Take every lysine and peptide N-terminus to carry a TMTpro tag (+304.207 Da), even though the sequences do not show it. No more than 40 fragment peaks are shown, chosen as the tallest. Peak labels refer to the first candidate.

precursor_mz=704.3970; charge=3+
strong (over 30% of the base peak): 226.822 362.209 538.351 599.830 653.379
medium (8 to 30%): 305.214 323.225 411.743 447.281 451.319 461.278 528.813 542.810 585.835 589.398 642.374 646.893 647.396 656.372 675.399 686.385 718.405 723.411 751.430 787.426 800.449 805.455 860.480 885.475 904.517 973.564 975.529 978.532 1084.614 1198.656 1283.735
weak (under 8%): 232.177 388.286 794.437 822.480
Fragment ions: y1 451.319; y2 538.351; y3 653.379; y4 800.449; b3 723.411; b3 2+ 362.209; b4 822.480; b4 2+ 411.743; b5 2+ 461.278; b6 1084.614; b6 2+ 542.810; b7 1198.656; b7 2+ 599.830; b8 2+ 656.372; b10 2+ 787.426; y9-NH3 2+ 686.385; b4-NH3 805.455; b5-NH3 904.517; cleaved tag 305.214
Top hit: RFDVVYNLFN[Deamidated]SK - near certain, 99%
Chemical formula: C86[13C]14H153N19[15N]4O26
Theoretical neutral mass: 2110.1708 Da
Mass error: -0.8 ppm
Share of listed intensity explained: 61%
Cleavages seen: 9 of 11
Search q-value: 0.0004
Taxon: Bdellovibrio bacteriovorus

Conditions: The sample was digested using trypsin. The data come from Orbitrap Fusion Lumos.